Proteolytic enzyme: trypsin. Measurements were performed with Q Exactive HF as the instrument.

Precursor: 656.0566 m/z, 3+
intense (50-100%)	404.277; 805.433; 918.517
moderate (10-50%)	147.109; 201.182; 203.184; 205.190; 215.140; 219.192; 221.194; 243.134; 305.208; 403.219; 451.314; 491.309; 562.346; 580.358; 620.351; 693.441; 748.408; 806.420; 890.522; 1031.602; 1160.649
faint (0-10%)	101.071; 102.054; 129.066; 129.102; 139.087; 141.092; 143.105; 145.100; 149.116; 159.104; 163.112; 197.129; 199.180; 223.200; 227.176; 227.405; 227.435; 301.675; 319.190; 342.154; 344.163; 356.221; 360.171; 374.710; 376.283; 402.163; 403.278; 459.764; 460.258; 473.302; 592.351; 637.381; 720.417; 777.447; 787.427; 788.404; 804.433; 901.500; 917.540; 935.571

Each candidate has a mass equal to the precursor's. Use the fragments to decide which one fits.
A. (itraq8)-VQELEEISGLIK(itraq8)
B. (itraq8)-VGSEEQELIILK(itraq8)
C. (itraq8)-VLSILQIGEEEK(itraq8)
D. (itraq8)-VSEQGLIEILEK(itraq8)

Final answer: D, (itraq8)-VSEQGLIEILEK(itraq8). A count of matched b and y ions gives 2 for A, 3 for B, 3 for C and 12 for D.

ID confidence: 99%
Peak assignments: 101.071 is imm Q; 102.054 is imm E; 199.180 is internal LI-CO; 227.176 is internal LI; 243.134 is internal IE; 376.283 is a1; 404.277 is b1; 451.314 is y1; 473.302 is b2-H2O; 491.309 is b2; 562.346 is y2-H2O; 580.358 is y2; 592.351 is a3; 620.351 is b3; 693.441 is y3; 720.417 is a4; 748.408 is b4; 787.427 is b5-H2O; 788.404 is b5-NH3; 805.433 is b5; 890.522 is a6; 901.500 is b6-NH3; 917.540 is y5-H2O; 918.517 is b6; 935.571 is y5; 1031.602 is b7; 1160.649 is b8